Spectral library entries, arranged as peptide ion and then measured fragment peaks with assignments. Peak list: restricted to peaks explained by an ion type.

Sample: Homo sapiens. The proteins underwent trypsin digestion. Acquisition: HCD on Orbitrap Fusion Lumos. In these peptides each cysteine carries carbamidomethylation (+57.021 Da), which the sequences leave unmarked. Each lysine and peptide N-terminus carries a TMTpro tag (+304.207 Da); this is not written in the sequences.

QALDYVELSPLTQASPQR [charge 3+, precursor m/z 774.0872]
136.076 | 0.39 [Y immonium]
175.119 | 0.05 [y1]
183.149 | 0.08 [internal PL-CO]
201.123 | 0.03 [internal LS]
211.144 | 0.05 [internal PL]
215.139 | 0.03 [internal LT]
229.118 | 0.09 [internal LD]
305.214 | 0.03 [cleaved tag]
312.191 | 0.04 [internal PLT]
383.203 | 0.07 [y3-NH3]
400.230 | 0.14 [y3]
433.273 | 0.10 [b1]
487.262 | 0.11 [y4]
490.270 | 0.03 [y9-H2O^2+]
499.275 | 0.08 [y9^2+]
504.310 | 0.13 [b2]
558.299 | 0.13 [y5]
617.395 | 0.13 [b3]
686.358 | 0.12 [y6]
732.421 | 0.83 [b4]
787.405 | 0.24 [y7]
867.490 | 0.04 [a5]
895.485 | 0.70 [b5]
900.489 | 0.09 [y8]
966.558 | 0.03 [a6]
979.532 | 0.03 [y9-H2O]
980.517 | 0.04 [y9-NH3]
994.552 | 0.23 [b6]
997.542 | 1.00 [y9]
1084.574 | 0.49 [y10]
1123.595 | 0.39 [b7]
1197.658 | 0.17 [y11]
1236.680 | 0.08 [b8]
1305.702 | 0.05 [b9-H2O]
1308.688 | 0.04 [y12-H2O]
1323.711 | 0.07 [b9]
1326.701 | 0.17 [y12]
Confidence: almost certain, 99%

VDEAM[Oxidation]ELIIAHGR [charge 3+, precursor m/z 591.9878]
110.071 | 0.17 [H immonium]
175.119 | 0.14 [y1]
232.140 | 0.12 [y2]
259.074 | 0.06 [internal M[Oxidation]E-H2O]
277.085 | 0.17 [internal M[Oxidation]E]
305.214 | 0.16 [cleaved tag]
352.172 | 0.07 [y3-NH3]
369.199 | 0.18 [y3]
404.283 | 0.12 [b1]
440.236 | 0.49 [y4]
519.310 | 0.25 [b2]
553.320 | 0.94 [y5]
620.358 | 0.07 [a3]
648.352 | 0.56 [b3]
666.404 | 0.82 [y6]
691.398 | 0.07 [a4]
701.379 | 0.11 [b4-H2O]
719.389 | 1.00 [b4]
779.488 | 0.30 [y7]
802.427 | 0.06 [b5-CH4SO]
866.426 | 0.18 [b5]
887.479 | 0.12 [precursor^2+]
908.531 | 0.32 [y8]
931.469 | 0.22 [b6-CH4SO]
995.467 | 0.48 [b6]
1044.552 | 0.07 [b7-CH4SO]
1108.551 | 0.14 [b7]
Confidence: almost certain, 99%

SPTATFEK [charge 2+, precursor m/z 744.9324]
305.214 | 0.25 [cleaved tag]
364.251 | 0.19 [a1]
392.247 | 0.99 [b1]
451.320 | 0.43 [y1]
549.312 | 0.05 [y7^2+]
562.353 | 0.07 [a3]
580.363 | 0.26 [y2]
590.347 | 0.16 [b3]
633.389 | 0.04 [a4]
647.304 | 0.03 [internal PTATFE]
661.385 | 0.22 [b4]
727.431 | 0.30 [y3]
735.925 | 0.22 [precursor-H2O^2+]
762.432 | 0.20 [b5]
828.479 | 0.30 [y4]
881.505 | 0.06 [y5-H2O]
891.490 | 0.06 [b6-H2O]
899.516 | 0.22 [y5]
909.501 | 0.15 [b6]
1000.563 | 0.10 [y6]
1010.550 | 0.05 [a7]
1038.544 | 0.29 [b7]
1079.605 | 0.08 [y7-H2O]
1097.616 | 1.00 [y7]
Confidence: almost certain, 99%

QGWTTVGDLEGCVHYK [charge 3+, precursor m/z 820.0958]
110.071 | 0.32 [H immonium]
305.214 | 0.31 [cleaved tag]
376.225 | 0.43 [y3^2+]
433.273 | 0.34 [b1]
451.320 | 0.97 [y1]
614.383 | 1.00 [y2]
676.374 | 0.29 [b3]
751.442 | 0.58 [y3]
777.422 | 0.22 [b4]
878.471 | 0.23 [b5]
977.537 | 0.29 [b6]
1067.560 | 0.21 [y6]
1149.581 | 0.61 [b8]
Confidence: almost certain, 99%

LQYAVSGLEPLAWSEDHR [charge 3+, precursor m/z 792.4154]
136.076 | 0.29 [Y immonium]
143.118 | 0.09 [internal AV-CO]
171.113 | 0.09 [internal AV]
175.119 | 0.19 [y1]
183.149 | 0.24 [internal PL-CO]
211.144 | 0.17 [internal PL]
243.134 | 0.06 [internal LE]
258.145 | 0.09 [internal AVS]
282.181 | 0.13 [internal PLA]
312.178 | 1.00 [y2]
418.299 | 0.21 [b1]
546.358 | 0.60 [b2]
555.770 | 0.06 [y9^2+]
643.279 | 0.23 [y5]
709.420 | 0.53 [b3]
780.458 | 0.79 [b4]
829.358 | 0.29 [y6]
879.526 | 0.31 [b5]
900.396 | 0.29 [y7]
901.398 | 0.30 [y7 13C]
966.558 | 0.09 [b6]
967.561 | 0.10 [b6 13C]
1005.570 | 0.08 [b7-H2O]
1013.480 | 0.10 [y8]
1014.482 | 0.12 [y8 13C]
1023.579 | 0.29 [b7]
1024.583 | 0.31 [b7 13C]
1110.532 | 0.72 [y9]
1111.534 | 0.98 [y9 13C]
1239.576 | 0.08 [y10]
1265.706 | 0.09 [b9]
1496.712 | 0.07 [y13]
Confidence: almost certain, 99%